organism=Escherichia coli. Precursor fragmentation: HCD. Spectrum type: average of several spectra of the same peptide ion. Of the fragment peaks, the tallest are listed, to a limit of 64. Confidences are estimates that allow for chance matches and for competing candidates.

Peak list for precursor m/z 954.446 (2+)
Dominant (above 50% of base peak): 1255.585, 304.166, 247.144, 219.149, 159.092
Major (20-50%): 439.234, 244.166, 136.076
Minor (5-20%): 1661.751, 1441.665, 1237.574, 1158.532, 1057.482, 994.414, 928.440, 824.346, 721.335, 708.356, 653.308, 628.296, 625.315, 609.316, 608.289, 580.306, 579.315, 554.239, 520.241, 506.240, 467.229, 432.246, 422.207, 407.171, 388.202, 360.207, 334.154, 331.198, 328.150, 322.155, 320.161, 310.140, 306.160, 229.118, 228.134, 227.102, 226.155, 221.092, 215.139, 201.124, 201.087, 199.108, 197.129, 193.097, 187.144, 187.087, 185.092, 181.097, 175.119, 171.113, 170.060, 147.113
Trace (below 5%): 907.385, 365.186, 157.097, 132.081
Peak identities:
147.113  y1 +K
244.166  y2 +P
331.198  y3 +S
432.246  y4 +T
579.315  y5 +F
708.356  y6 +E
928.440  y8 +GY
1057.482  y9 +E
1158.532  y10 +T
1255.585  y11 +P
628.296  y11++
1441.665  y12 +W
721.335  y12++
1661.751  y14 +GY
247.144  b2 +FV
304.166  b3 +G
467.229  b4 +Y
653.308  b5 +W
226.155  y2-H2O
520.241  y9-H2O++
1237.574  y11-H2O
219.149  a2
439.234  a4
625.315  a5
157.097  int. VG
171.113  int. PT-CO
181.097  int. PT-H2O
185.092  int. SP
193.097  int. GY-CO
199.108  int. PT
221.092  int. GY
310.140  int. PTE-H2O
320.161  int. VGY
328.150  int. PTE
407.171  int. GYW
506.240  int. VGYW
136.076  imm Y
159.092  imm W
Best candidate: FVGYWPTEGYEFTSPK (99%)
Modifications: none | Chemical formula: C93H122N18O26 | Theoretical neutral mass: 1906.8778 Da | Matched intensity: 80% | Source protein: Flavodoxin 2 (fldB, P0ABY4) | Species: Escherichia coli